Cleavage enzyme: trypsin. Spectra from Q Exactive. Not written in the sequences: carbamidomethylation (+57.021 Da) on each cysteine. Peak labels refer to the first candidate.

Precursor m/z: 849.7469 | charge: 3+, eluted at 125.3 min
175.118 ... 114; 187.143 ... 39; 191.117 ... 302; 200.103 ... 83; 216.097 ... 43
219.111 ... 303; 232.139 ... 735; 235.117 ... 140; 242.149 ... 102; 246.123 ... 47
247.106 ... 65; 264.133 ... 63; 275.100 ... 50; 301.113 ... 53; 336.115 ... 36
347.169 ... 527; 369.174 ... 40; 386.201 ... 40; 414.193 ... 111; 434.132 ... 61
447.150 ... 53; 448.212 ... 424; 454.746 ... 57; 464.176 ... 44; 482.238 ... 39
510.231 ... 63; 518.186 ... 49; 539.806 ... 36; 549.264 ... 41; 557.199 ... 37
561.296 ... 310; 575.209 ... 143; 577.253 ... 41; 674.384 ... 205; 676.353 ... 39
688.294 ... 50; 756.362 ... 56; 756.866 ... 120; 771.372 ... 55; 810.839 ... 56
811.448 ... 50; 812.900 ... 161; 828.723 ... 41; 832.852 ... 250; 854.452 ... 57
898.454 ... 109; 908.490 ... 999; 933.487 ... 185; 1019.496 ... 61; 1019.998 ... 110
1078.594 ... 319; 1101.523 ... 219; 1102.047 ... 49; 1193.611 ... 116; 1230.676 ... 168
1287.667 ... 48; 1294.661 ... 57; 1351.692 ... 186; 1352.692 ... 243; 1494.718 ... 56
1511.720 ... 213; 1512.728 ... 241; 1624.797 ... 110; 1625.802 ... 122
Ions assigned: 175.118: y1, 191.117: a2, 200.103: int AQ, 216.097: y4-NH3^2, 219.111: b2, 232.139: y2, 235.117: int PH, 242.149: int AGL, 301.113: int GDAG, 336.115: int YGD, 347.169: b3, 434.132: int CGTD, 448.212: y4, 454.746: y8^2, 464.176: int QYGD, 482.238: a4, 510.231: b4, 539.806: y10^2, 561.296: y5, 674.384: y6, 676.353: y13^2, 756.362: y14^2, 811.448: y7, 812.900: y15^2, 908.490: y8, 933.487: y18^2, 1019.496: y20^2, 1019.998: y20^2 M+1, 1078.594: y10, 1193.611: y11, 1294.661: y12, 1351.692: y13, 1352.692: y13 M+1, 1511.720: y14, 1512.728: y14 M+1, 1624.797: y15, 1625.802: y15 M+1
Putative peptide: FAQYGDAGLLCGTDGLPHLITDGR (99%)
Mods: only the fixed ones; Elemental formula: C111H171N31O36S; Monoisotopic mass: 2546.2224 Da; Precursor error: -1.4 ppm; Cleavages seen: 17 of 23; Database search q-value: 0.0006